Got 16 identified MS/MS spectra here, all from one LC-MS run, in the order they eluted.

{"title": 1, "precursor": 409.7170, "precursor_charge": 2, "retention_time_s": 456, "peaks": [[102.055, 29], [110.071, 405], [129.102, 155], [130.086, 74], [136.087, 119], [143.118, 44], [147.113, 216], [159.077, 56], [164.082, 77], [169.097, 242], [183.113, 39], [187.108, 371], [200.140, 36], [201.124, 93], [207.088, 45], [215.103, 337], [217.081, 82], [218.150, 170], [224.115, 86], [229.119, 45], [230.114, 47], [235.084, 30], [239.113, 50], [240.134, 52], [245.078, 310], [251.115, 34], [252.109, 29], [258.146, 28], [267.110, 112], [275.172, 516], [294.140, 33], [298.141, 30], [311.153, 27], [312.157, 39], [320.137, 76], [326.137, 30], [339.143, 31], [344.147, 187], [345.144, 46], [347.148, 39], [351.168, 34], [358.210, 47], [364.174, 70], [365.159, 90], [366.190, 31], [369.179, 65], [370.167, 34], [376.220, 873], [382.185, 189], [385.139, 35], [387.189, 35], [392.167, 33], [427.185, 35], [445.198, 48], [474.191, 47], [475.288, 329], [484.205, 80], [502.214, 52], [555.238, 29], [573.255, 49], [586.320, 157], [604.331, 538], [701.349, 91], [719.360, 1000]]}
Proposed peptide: VDEVTGAK, near certain
Mods: none
Matched intensity: 69%
Cleavages seen: 7 of 7
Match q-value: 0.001
From protein: Uncharacterized protein (I4F81_004241, A0ACC3BUM6)
Location: 130-137
Annotated peaks: immonium E 102.055, y_1-H2O 129.102, y_1-NH3 130.086, y_1 147.113, int TG 159.077, a_2 187.108, y_2-H2O 200.140, y_2-NH3 201.124, b_2 215.103, int DE-CO 217.081, y_2 218.150, int EV 229.119, int TGA 230.114, int DE 245.078, y_3-NH3 258.146, y_3 275.172, b_3-H2O 326.137, b_3 344.147, y_4-H2O 358.210, y_4 376.220, int EVTG 387.189, y_5 475.288, y_6-H2O 586.320, y_6 604.331, y_7-H2O 701.349, y_7 719.360

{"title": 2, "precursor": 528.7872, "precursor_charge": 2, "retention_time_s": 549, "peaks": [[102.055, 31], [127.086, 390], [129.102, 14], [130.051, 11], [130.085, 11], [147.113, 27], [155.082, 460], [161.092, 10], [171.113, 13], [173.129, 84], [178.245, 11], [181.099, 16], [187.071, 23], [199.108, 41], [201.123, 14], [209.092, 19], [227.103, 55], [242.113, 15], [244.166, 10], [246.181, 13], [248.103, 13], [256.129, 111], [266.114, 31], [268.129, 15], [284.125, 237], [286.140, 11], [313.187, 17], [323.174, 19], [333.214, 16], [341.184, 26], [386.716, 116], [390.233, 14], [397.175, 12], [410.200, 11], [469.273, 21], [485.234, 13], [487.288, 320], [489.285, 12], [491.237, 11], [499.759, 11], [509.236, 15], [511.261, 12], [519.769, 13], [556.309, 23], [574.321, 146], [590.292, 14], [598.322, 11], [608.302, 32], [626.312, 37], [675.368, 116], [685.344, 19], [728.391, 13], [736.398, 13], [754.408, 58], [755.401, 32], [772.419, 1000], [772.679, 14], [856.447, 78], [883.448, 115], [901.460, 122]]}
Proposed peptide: TVGAQEVQPK, very likely
Mods: none
Matched intensity: 7%
Cleavages seen: 5 of 9
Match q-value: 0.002
From protein: 3-dehydroquinate synthase/O-methyltransferase fusion protein (A0A0U4DL15)
Location: 8-17
Annotated peaks: immonium E 102.055, y_1-H2O 129.102, y_1-NH3 130.085, y_1 147.113, a_2 173.129, b_2 201.123, y_2 244.166, b_7 685.344, y_6 728.391, y_8 856.447

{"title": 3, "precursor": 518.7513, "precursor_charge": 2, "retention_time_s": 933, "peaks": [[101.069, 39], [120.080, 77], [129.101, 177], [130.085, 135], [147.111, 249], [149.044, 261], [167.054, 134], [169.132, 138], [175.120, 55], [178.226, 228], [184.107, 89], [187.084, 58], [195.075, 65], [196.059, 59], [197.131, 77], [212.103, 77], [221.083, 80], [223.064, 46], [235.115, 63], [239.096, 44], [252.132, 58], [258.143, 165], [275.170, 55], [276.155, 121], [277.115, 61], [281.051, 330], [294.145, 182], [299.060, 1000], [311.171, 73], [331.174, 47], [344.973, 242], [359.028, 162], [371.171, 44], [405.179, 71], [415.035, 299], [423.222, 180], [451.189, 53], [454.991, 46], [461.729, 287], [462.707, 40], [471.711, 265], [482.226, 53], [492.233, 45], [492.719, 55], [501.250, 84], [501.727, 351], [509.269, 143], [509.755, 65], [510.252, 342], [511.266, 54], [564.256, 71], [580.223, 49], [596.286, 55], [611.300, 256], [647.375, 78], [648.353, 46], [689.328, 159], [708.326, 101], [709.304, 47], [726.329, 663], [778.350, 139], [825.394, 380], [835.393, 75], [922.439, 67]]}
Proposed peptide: NPVDTSFEK, near certain
Mods: none
Matched intensity: 40%
Cleavages seen: 8 of 8
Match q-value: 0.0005
Annotated peaks: immonium F 120.080, y_1-H2O 129.101, y_1-NH3 130.085, y_1 147.111, a_2 184.107, b_2-NH3 195.075, b_2 212.103, y_2-H2O 258.143, y_2 276.155, b_3-NH3 294.145, b_3 311.171, y_3 423.222, y_8++ 461.729, y_4 510.252, y_5 611.300, y_6-H2O 708.326, y_6-NH3 709.304, y_6 726.329, y_7 825.394, y_8 922.439

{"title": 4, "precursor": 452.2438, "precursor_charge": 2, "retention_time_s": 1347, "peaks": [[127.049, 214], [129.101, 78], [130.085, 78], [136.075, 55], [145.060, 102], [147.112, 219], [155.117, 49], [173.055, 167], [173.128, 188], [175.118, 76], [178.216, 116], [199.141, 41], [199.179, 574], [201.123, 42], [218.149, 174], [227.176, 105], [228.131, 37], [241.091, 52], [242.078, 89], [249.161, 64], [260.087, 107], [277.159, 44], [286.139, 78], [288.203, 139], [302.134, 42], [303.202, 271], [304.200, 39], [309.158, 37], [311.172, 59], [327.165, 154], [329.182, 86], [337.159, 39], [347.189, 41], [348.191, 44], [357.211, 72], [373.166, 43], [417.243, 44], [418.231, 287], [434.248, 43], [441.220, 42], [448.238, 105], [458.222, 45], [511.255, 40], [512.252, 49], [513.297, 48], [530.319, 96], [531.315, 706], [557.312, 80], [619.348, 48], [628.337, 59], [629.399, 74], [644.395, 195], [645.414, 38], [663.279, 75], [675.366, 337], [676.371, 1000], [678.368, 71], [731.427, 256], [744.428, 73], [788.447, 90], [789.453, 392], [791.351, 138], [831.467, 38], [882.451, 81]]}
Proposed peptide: GDSLIDGVK, near certain
Mods: none
Matched intensity: 33%
Cleavages seen: 6 of 8
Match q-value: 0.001
From protein: Uncharacterized protein (I4F81_012578, A0ACC3CJH4)
Location: 245-253
Annotated peaks: y_1-H2O 129.101, y_1-NH3 130.085, a_2 145.060, y_1 147.112, b_2 173.055, b_3-H2O 242.078, b_3 260.087, int IDG 286.139, y_3 303.202, y_7-H2O++ 357.211, b_4 373.166, y_4 418.231, y_5-H2O 513.297, y_5 531.315, y_6 644.395, y_7 731.427

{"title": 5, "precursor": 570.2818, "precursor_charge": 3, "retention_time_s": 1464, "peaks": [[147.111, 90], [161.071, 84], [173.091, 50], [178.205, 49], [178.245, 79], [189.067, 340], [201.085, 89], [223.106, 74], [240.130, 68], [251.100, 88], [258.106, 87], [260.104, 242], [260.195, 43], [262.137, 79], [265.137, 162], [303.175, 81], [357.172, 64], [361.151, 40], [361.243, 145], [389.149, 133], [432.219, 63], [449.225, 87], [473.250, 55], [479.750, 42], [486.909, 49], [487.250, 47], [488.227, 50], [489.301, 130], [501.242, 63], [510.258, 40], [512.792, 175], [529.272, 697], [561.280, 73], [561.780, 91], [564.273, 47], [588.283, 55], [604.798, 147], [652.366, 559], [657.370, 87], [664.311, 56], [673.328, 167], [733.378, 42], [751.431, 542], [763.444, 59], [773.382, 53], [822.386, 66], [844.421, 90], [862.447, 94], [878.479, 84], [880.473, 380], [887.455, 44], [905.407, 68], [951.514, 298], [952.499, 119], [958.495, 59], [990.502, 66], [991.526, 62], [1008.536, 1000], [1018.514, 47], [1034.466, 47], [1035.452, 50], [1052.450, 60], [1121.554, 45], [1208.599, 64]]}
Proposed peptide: YSLHSYATEKPEGAR, near certain
Mods: none
Matched intensity: 32%
Cleavages seen: 11 of 14
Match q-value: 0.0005
Annotated peaks: a_2 223.106, b_2 251.100, int EGA 258.106, y_5++ 265.137, y_3 303.175, y_4 432.219, a_4 473.250, y_9++ 479.750, b_4 501.242, y_5 529.272, y_10++ 561.280, y_10++ M+1 561.780, parent-H2O+++ 564.273, b_5 588.283, y_11++ 604.798, y_6 657.370, y_12-H2O++ 664.311, y_12++ 673.328, y_14++ 773.382, b_7 822.386, y_8 887.455, b_8-H2O 905.407, y_9 958.495, b_9-H2O 1034.466, b_9 1052.450, y_10 1121.554, y_11 1208.599

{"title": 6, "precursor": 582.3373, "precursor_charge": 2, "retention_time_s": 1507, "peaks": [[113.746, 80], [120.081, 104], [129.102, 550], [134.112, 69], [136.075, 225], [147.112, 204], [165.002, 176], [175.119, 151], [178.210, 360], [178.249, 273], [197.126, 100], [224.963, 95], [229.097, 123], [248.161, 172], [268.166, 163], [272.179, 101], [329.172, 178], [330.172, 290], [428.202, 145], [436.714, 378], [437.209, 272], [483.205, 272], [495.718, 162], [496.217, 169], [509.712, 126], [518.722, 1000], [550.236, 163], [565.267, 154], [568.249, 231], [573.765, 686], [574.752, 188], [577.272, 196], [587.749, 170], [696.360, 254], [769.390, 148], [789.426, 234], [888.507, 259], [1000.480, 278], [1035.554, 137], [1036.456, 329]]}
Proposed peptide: KFVVIVDDTK, very likely
Mods: none
Matched intensity: 20%
Cleavages seen: 6 of 9
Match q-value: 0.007
From protein: Uncharacterized protein (I4F81_008456, A0ACC3C727)
Location: 118-127
Annotated peaks: immonium F 120.081, y_1-H2O 129.102, y_1 147.112, y_2 248.161, y_5 577.272, y_7 789.426, y_8 888.507, y_9 1035.554

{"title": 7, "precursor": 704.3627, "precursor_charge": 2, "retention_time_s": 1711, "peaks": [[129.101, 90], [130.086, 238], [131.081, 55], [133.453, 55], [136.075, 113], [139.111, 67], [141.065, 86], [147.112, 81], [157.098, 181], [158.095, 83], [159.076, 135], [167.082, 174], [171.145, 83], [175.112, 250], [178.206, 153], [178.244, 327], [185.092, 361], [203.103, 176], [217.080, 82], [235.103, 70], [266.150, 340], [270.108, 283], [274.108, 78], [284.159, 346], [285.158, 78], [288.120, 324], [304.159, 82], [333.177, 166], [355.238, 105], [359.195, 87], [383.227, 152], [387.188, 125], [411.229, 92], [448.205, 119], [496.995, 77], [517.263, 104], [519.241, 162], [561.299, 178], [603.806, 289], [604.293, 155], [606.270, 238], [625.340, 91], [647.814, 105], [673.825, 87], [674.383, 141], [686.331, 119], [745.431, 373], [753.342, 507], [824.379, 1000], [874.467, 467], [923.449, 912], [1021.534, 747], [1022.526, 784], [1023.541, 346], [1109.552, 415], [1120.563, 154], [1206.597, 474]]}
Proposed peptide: ASEVFEAIKEER, near certain
Mods: none
Matched intensity: 24%
Cleavages seen: 8 of 11
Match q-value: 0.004
From protein: Uncharacterized protein (I4F81_006535, A0ACC3C292)
Location: 217-228
Annotated peaks: a_2 131.081, b_2-H2O 141.065, y_1-NH3 158.095, b_2 159.076, b_3-H2O 270.108, b_3 288.120, y_2 304.159, a_4 359.195, b_4 387.188, y_4 561.299, y_5 674.383, y_6 745.431, y_7 874.467, y_8 1021.534

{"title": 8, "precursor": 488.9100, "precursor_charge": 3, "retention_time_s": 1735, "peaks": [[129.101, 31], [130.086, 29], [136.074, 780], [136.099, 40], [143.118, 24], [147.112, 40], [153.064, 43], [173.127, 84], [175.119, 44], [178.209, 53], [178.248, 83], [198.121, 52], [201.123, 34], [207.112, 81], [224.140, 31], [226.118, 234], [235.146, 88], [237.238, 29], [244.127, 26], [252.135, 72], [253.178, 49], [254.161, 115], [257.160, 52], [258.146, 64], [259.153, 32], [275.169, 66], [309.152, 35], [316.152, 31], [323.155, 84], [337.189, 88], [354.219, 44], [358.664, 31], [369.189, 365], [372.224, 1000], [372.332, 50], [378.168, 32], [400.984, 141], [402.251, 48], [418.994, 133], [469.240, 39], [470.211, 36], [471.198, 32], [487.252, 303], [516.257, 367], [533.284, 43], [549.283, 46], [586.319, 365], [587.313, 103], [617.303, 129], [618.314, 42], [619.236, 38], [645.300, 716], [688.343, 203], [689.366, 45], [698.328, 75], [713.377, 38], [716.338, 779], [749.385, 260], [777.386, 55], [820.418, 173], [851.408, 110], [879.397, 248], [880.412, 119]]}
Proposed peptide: RPDFEAYVDPQK, near certain
Mods: none
Matched intensity: 77%
Cleavages seen: 10 of 11
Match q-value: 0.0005
From protein: Uncharacterized protein (I4F81_005541, A0ACC3BYM7)
Location: 217-228
Annotated peaks: y_1-H2O 129.101, y_1-NH3 130.086, immonium Y 136.074, y_1 147.112, int PQ 226.118, y_4++ 244.127, b_2 254.161, y_2-H2O 257.160, y_2-NH3 258.146, y_2 275.169, b_5++ 323.155, b_3 369.189, y_3 372.224, int YVD 378.168, y_4-H2O 469.240, y_4 487.252, b_4 516.257, y_5 586.319, a_5 617.303, b_5 645.300, a_6 688.343, b_6-H2O 698.328, b_6 716.338, y_6 749.385, y_7 820.418, a_7 851.408, b_7 879.397

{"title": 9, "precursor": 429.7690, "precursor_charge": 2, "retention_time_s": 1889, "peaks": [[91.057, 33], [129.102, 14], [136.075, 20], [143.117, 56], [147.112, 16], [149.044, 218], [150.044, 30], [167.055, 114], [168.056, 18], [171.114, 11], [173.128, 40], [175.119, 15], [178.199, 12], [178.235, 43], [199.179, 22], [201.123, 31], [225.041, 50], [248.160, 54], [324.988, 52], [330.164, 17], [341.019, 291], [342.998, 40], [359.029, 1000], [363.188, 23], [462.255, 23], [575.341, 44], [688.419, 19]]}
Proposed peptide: GLILVDTK, very likely
Mods: none
Matched intensity: 11%
Cleavages seen: 6 of 7
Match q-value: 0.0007
From protein: Uncharacterized protein (I4F81_010944, A0ACC3CE50)
Location: 438-445
Annotated peaks: y_1-H2O 129.102, a_2 143.117, y_1 147.112, b_2 171.114, y_2 248.160, y_3 363.188, y_4 462.255, y_5 575.341, y_6 688.419

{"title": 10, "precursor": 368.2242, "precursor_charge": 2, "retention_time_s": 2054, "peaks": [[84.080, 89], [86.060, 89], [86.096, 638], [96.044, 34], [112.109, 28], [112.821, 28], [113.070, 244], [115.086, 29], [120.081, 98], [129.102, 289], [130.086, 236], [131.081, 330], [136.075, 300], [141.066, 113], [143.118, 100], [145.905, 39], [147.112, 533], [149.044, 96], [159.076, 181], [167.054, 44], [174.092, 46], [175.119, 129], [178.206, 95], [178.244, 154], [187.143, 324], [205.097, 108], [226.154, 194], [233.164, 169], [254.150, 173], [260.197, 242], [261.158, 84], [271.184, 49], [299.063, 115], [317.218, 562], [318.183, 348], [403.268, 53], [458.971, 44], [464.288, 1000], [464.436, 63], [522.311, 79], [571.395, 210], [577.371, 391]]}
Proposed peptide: GTIFGLK, near certain
Mods: none
Matched intensity: 68%
Cleavages seen: 5 of 6
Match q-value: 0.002
From protein: Uncharacterized protein (I4F81_005084, A0ACC3BWU5)
Location: 340-346
Annotated peaks: immonium K-NH3 84.080, immonium L/I 86.096, immonium F 120.081, y_1-H2O 129.102, y_1-NH3 130.086, a_2 131.081, b_2-H2O 141.066, y_1 147.112, b_2 159.076, int FG 205.097, int IF-CO 233.164, b_3-H2O 254.150, y_2 260.197, int IF 261.158, y_3 317.218, int IFG 318.183, y_4 464.288, y_5 577.371

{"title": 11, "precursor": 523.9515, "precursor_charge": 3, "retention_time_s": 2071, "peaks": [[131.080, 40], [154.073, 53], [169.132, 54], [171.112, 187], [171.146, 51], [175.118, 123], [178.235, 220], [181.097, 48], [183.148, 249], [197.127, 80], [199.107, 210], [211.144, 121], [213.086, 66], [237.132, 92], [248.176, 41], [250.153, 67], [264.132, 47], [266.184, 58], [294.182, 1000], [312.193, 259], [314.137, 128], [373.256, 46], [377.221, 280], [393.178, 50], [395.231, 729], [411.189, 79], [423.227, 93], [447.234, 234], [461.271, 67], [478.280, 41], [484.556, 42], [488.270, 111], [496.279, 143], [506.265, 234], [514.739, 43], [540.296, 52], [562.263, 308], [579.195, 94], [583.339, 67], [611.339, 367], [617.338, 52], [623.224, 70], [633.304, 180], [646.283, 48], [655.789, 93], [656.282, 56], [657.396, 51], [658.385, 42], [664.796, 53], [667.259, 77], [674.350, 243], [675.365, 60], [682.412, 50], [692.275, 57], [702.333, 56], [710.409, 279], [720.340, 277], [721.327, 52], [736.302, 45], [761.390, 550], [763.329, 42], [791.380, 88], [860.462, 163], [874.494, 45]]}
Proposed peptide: HVVFGAVVSGEDVVR, near certain
Mods: none
Matched intensity: 23%
Cleavages seen: 9 of 14
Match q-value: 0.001
From protein: Uncharacterized protein (I4F81_003251, A0ACC3BRW9)
Location: 158-172
Annotated peaks: y_1 175.118, b_2 237.132, y_3 373.256, b_5 540.296, a_6 583.339, b_6 611.339, y_5 617.338, y_6 674.350, a_7 682.412, b_7 710.409, y_7 761.390, y_8 860.462

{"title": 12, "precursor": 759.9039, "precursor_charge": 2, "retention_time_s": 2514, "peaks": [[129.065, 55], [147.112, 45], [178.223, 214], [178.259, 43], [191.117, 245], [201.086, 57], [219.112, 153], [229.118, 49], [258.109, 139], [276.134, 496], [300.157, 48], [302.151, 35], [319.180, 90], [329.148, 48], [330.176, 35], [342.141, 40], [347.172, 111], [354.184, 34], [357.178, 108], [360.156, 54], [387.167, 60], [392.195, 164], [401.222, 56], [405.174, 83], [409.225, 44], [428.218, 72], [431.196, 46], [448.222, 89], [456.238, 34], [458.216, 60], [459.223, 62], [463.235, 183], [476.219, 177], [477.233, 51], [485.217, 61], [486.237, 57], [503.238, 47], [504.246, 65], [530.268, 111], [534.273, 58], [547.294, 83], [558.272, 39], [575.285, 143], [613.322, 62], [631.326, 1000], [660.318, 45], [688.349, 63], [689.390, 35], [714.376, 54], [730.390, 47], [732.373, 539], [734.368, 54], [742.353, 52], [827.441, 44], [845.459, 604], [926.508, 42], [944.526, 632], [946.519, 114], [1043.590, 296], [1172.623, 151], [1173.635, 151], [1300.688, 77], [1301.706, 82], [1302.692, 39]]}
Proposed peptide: AFGAEVVLTPAAGGMK, near certain
Mods: none
Matched intensity: 74%
Cleavages seen: 12 of 15
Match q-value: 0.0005
Annotated peaks: int GA 129.065, y_1 147.112, a_2 191.117, int AE 201.086, b_2 219.112, int EV 229.118, int GAE 258.109, b_3 276.134, int AEV 300.157, a_4 319.180, b_4 347.172, int GAEV 357.178, y_4 392.195, a_5 448.222, y_5 463.235, b_5 476.219, int PAAGGM 485.217, y_6 534.273, b_6 575.285, y_7 631.326, y_8 732.373, y_9-H2O 827.441, y_9 845.459, y_10-H2O 926.508, y_10 944.526, y_11 1043.590, y_12 1172.623, y_12 M+1 1173.635, y_14 1300.688

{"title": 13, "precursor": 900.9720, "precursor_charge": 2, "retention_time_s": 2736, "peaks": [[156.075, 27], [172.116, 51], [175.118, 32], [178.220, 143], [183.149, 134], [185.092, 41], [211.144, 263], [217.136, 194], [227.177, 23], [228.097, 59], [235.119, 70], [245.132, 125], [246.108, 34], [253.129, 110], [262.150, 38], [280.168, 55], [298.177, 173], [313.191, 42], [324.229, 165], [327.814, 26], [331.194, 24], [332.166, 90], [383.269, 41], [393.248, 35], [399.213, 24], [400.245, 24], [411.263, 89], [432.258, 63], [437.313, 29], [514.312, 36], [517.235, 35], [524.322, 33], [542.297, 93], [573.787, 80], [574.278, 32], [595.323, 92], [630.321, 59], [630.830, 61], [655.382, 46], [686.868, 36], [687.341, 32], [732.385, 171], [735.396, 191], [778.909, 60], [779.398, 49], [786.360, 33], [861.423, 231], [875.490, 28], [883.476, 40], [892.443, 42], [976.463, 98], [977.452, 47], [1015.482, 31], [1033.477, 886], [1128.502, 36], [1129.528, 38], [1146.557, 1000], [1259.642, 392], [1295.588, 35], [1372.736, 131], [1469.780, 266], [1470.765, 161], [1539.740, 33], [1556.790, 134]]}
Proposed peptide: MLSPLILGDEHYAVSR, near certain
Mods: none
Matched intensity: 80%
Cleavages seen: 13 of 15
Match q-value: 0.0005
From protein: Uncharacterized protein (I4F81_006437, A0ACC3C0N1)
Location: 440-455
Annotated peaks: y_1 175.118, int PL-CO 183.149, int SP 185.092, int PL 211.144, a_2 217.136, int LI 227.177, b_2 245.132, y_2 262.150, int LSP-H2O 280.168, int LSP 298.177, int PLI 324.229, b_3 332.166, int LSPL 411.263, y_4 432.258, int PLIL 437.313, y_9++ 517.235, b_5 542.297, y_10++ 573.787, y_5 595.323, y_11++ 630.321, b_6 655.382, y_12++ 686.868, y_6 732.385, y_13++ 735.396, y_14++ 778.909, y_7 861.423, parent-NH3++ 892.443, y_8 976.463, y_9 1033.477, y_10-NH3 1129.528, y_10 1146.557, y_11 1259.642, y_12 1372.736, y_13 1469.780, y_14 1556.790

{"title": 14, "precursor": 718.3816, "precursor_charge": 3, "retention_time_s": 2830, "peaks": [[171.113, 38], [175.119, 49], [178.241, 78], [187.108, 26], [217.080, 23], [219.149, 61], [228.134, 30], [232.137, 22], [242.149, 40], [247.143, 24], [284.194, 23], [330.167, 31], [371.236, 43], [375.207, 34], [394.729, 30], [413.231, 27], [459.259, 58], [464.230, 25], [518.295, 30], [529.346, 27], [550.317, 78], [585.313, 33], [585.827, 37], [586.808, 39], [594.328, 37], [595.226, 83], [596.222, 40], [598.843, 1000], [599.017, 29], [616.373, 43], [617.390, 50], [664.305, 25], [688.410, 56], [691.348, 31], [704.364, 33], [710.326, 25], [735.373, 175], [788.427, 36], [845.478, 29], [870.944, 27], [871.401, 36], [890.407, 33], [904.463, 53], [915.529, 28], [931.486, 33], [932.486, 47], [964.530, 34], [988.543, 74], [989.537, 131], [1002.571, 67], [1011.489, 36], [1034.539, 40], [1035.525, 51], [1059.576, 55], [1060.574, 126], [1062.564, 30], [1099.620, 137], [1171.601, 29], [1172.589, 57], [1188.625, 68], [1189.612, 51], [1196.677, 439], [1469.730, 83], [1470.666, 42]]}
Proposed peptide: LGLETAVPSLHMSLTGSPGTGK, very likely
Mods: none
Matched intensity: 16%
Cleavages seen: 10 of 21
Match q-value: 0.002
From protein: Uncharacterized protein (I4F81_003490, A0ACC3BT72)
Location: 147-168
Annotated peaks: b_2 171.113, y_2-NH3 187.108, b_3 284.194, b_4 413.231, y_5 459.259, b_6 585.313, y_8 704.364, y_15++ 735.373, y_18++ 870.944, y_10 904.463, y_11 1035.525, y_12 1172.589, y_15 1469.730
Another precursor seems to contribute: FVQAGSEVSALLGR, 2+, precursor 717.39. Ions: y_1 175.119, b_2 247.143, y_5 529.346, y_6 616.373, y_10 988.543, y_11 1059.576

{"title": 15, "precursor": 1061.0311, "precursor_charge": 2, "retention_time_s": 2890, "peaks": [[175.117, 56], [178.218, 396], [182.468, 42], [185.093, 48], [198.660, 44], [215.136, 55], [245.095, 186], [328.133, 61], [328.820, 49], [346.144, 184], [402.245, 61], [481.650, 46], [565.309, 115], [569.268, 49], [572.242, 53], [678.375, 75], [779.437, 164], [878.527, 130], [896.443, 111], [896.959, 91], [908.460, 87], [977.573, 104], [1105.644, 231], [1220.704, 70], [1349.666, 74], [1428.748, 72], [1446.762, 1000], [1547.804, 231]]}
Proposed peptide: ELSPM(+15.99)TPEDQVVTLYAGVR, near certain
Mods: oxidation on M5
Matched intensity: 69%
Cleavages seen: 9 of 18
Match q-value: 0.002
From protein: Uncharacterized protein (I4F81_010842, A0ACC3CDJ7)
Location: 473-491
Annotated peaks: y_1 175.117, int SP 185.093, a_2 215.136, int PM(+15.99) 245.095, int PM(+15.99)T-H2O 328.133, int PM(+15.99)T 346.144, y_4 402.245, y_5 565.309, y_7 779.437, y_16++ 896.443, y_9 977.573, y_10 1105.644, y_13-H2O 1428.748, y_13 1446.762, y_14 1547.804

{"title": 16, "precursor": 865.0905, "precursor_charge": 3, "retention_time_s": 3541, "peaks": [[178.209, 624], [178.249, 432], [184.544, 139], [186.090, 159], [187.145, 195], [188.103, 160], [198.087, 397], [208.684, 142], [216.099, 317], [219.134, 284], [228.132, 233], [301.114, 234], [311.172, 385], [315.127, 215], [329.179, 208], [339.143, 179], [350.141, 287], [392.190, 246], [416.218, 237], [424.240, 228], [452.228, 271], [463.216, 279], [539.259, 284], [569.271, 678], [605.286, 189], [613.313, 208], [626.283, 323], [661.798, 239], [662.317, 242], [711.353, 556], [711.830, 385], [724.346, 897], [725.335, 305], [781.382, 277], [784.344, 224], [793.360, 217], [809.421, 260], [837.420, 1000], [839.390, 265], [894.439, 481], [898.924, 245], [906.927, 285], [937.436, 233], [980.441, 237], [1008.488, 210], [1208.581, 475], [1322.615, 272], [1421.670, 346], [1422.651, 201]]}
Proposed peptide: GSHGLSGQIGNEANVYLDYAINTLS, near certain
Mods: none
Matched intensity: 52%
Cleavages seen: 13 of 24
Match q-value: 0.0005
From protein: C-phycocyanin alpha chain (cpcA, Q1XDA9)
Location: 138-162
Annotated peaks: int GQ 186.090, int NT-CO 188.103, int NT-H2O 198.087, int NT 216.099, y_2 219.134, int GNE 301.114, b_4 339.143, y_4-H2O 416.218, b_5 452.228, b_6 539.259, b_12++ 569.271, b_14++ 661.798, b_15++ 711.353, b_8 724.346, b_9 837.420, b_10 894.439, b_18++ 906.927, b_11 1008.488, b_13 1208.581, b_14 1322.615, b_15 1421.670

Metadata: This sample is of Pyropia haitanensis origin. Recorded for this sample: material: thalli; treatment: desiccation to 5% relative water content. Proteins were cut into peptides with trypsin. For these measurements the instrument was Orbitrap Fusion Lumos and fragmentation was done by HCD.